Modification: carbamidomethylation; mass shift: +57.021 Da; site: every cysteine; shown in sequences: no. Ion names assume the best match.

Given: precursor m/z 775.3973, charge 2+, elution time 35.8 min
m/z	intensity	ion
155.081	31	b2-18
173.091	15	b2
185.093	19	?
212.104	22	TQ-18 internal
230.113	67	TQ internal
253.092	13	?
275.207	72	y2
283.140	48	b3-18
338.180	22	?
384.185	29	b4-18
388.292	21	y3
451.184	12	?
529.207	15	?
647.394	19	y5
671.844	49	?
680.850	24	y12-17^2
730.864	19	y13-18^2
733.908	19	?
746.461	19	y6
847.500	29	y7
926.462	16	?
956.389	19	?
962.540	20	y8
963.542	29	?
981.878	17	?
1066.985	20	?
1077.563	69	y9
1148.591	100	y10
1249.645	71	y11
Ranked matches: {"ATQTADDTVQMIKK": "99%"}
Mods: none
Calculated mass: 1548.7818 Da
Error: -1.1 ppm
Matched intensity: 73%
Measured neutral mass: 1548.780 Da
Order taken from the database: A1-T2, Q10-M11

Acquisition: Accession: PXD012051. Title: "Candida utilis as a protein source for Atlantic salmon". The specimen is from Salmo salar. Sample details: material: blood plasma. Digested with trypsin. The mass spectrometer used for acquisition was Q Exactive.